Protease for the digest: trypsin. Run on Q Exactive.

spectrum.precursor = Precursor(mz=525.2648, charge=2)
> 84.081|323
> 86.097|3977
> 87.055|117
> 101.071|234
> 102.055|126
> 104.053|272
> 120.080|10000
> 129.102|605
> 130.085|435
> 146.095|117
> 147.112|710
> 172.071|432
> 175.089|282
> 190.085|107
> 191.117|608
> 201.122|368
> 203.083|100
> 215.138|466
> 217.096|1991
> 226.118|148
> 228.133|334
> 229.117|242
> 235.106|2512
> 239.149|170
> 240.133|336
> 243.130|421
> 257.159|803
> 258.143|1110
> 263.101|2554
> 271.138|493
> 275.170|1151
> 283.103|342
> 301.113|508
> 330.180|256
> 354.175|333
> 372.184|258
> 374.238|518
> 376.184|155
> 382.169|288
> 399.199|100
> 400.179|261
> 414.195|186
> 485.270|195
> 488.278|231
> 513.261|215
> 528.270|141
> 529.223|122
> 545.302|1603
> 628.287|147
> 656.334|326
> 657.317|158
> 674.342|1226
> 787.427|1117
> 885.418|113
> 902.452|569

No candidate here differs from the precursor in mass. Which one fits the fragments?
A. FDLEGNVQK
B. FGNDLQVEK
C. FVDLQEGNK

Answer: A
Totals of matched b and y ions: 10 for A, 2 for B and 2 for C.

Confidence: high
Peak labels:
immonium K-NH3	84.08
immonium L/I	86.10
immonium N	87.06
immonium Q	101.07
immonium E	102.06
immonium F	120.08
y(1)-H2O	129.10
y(1)-NH3	130.09
y(1)	147.11
int. GN	172.07
int. DL-CO	201.12
int. LE-CO	215.14
int. VQ	228.13
int. DL	229.12
a(2)	235.11
int. LE	243.13
y(2)-H2O	257.16
y(2)-NH3	258.14
b(2)	263.10
int. GNV	271.14
y(2)	275.17
int. EGN-H2O	283.10
int. EGN	301.11
y(3)	374.24
b(3)	376.18
int. GNVQ	399.20
int. EGNV	400.18
int. LEGN	414.20
y(4)	488.28
y(5)-NH3	528.27
y(5)	545.30
y(6)-H2O	656.33
y(6)-NH3	657.32
y(6)	674.34
y(7)	787.43
y(8)	902.45